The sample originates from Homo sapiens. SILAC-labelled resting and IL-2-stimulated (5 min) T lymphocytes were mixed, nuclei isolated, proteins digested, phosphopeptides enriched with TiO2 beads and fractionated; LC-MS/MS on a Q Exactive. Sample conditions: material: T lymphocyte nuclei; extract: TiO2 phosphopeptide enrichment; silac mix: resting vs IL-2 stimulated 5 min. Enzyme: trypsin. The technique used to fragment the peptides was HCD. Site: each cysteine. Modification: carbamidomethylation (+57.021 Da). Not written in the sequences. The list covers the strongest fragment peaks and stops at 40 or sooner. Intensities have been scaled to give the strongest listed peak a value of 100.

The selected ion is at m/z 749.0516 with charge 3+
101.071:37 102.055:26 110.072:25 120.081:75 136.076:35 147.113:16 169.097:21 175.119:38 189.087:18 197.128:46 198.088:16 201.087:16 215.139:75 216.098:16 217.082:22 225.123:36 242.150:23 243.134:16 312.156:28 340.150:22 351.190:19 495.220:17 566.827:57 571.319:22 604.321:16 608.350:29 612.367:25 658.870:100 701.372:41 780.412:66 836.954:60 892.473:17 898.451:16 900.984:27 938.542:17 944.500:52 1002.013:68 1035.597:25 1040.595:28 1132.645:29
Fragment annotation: {"y1": 175.119, "y10(2+)": 658.870, "y12(2+)": 780.412, "y13(2+)": 836.954, "y14(2+)": 900.984, "y15(2+)": 944.500, "y16(2+)": 1002.013, "b2": 243.134, "y14-17(2+)": 892.473, "b2-18": 225.123, "b3-18": 340.150, "a1": 102.055, "a2": 215.139, "internal SQ-18": 198.088, "internal SQ": 216.098, "internal QL": 242.150, "Imm-Q": 101.071, "Imm-Y": 136.076}
Possible identities:
  ELDSQLNEPREYIQILER - 90%
PTMs: none; Formula: C97H157N27O34; Monoisotopic mass: 2244.1386 Da; Precursor error: -2.5 ppm; Explained intensity: 55%; Bonds covered: 7 of 17; Source protein: Nuclear pore complex protein Nup98-Nup96 (NUP98, P52948); Species: Homo sapiens; Measured neutral mass: 2244.133 Da; Order not fixed by the main ion series: E1-L2, N7-E8, P9-E17